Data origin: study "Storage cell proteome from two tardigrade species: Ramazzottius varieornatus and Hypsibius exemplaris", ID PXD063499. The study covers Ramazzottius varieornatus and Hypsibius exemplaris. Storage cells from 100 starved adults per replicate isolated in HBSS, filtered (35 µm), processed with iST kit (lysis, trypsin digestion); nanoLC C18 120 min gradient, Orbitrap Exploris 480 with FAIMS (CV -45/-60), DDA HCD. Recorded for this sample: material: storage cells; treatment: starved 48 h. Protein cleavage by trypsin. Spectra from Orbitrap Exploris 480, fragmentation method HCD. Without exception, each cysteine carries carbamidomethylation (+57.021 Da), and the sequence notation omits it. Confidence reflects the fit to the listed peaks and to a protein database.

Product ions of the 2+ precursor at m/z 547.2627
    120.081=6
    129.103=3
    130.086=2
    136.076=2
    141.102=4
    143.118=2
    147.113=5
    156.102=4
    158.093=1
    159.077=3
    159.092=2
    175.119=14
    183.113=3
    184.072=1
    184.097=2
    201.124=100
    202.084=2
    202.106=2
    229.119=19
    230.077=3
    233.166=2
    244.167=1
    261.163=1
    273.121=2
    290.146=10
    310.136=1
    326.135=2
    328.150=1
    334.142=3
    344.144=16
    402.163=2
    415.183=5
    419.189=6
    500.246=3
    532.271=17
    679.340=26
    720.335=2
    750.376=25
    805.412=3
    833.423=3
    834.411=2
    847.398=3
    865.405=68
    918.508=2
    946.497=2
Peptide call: DIDAFLEDR
Chance of being right: 0.99
Other candidates: nothing close
Modified residues: none | Molecular formula: C47H72N12O18 | Monoisotopic mass: 1092.5088 Da | Error: +1.9 ppm | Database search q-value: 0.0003 | Species: Ramazzottius varieornatus | Order not fixed by the main ion series: D1-I2
Fragment annotation:
    120.081=6 (Imm-F)
    129.103=3 (?)
    130.086=2 (?)
    136.076=2 (?)
    141.102=4 (?)
    143.118=2 (?)
    147.113=5 (?)
    156.102=4 (?)
    158.093=1 (y1-NH3)
    159.077=3 (?)
    159.092=2 (?)
    175.119=14 (y1)
    183.113=3 (?)
    184.072=1 (?)
    184.097=2 (?)
    201.124=100 (a2)
    202.084=2 (?)
    202.106=2 (?)
    229.119=19 (b2)
    230.077=3 (?)
    233.166=2 (?)
    244.167=1 (?)
    261.163=1 (?)
    273.121=2 (y2-NH3)
    290.146=10 (y2)
    310.136=1 (?)
    326.135=2 (b3-H2O)
    328.150=1 (?)
    334.142=3 (int(DAF))
    344.144=16 (b3)
    402.163=2 (y3-NH3)
    415.183=5 (b4)
    419.189=6 (y3)
    500.246=3 (?)
    532.271=17 (y4)
    679.340=26 (y5)
    720.335=2 (?)
    750.376=25 (y6)
    805.412=3 (?)
    833.423=3 (?)
    834.411=2 (?)
    847.398=3 (y7-H2O)
    865.405=68 (y7)
    918.508=2 (?)
    946.497=2 (?)